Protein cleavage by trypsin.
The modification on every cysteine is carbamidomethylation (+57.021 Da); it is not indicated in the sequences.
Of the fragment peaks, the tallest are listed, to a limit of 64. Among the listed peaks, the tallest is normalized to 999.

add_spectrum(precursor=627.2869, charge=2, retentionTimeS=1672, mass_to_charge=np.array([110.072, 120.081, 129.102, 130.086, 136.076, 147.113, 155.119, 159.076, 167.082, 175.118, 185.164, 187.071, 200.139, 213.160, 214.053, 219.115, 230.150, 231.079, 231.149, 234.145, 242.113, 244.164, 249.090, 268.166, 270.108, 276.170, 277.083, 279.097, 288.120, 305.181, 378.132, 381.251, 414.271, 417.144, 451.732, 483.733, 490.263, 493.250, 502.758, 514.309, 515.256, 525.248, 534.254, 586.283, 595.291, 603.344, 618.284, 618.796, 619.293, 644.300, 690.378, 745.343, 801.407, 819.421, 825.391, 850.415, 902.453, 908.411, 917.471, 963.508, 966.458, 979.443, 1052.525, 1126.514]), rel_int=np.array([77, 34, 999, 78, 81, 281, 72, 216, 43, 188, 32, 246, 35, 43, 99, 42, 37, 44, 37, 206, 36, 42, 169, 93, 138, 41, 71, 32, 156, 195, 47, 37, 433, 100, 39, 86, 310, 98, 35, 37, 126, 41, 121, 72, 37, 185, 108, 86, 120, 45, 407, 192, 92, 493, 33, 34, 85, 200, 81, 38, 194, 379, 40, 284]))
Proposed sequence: DATM[Oxidation]ESLGQASK (confidence 0.99)
Modifications: oxidation on M4; Elemental formula: C49H84N14O22S; Error: -1.0 ppm; Explained intensity: 60%; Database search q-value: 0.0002; Observed mass: 1252.559 Da; Stretches of unproven order: D1-A2, G8-Q9
Peaks accounted for: 129.102 y1-H2O+, 819.421 y8+, 690.378 y7+, 490.263 y5+, 147.113 y1+, 187.071 b2+, 159.076 a2+, 234.145 y2+, 305.181 y3+, 966.458 y9+, 603.344 y6+, 249.090 internal TM[Oxidation], 288.120 b3+, 270.108 b3-H2O+, 534.254 y10++, 618.284 parent-H2O++, 417.144 b4-H2O+, 801.407 y8-H2O+, 483.733 y9++, 902.453 y9-CH4SO+, 130.086 y1-NH3+, 277.083 internal M[Oxidation]E, 378.132 internal TM[Oxidation]E, 231.079 internal TM[Oxidation]-H2O, 525.248 y10-H2O++, 451.732 y9-CH4SO++, 595.291 parent-CH4SO++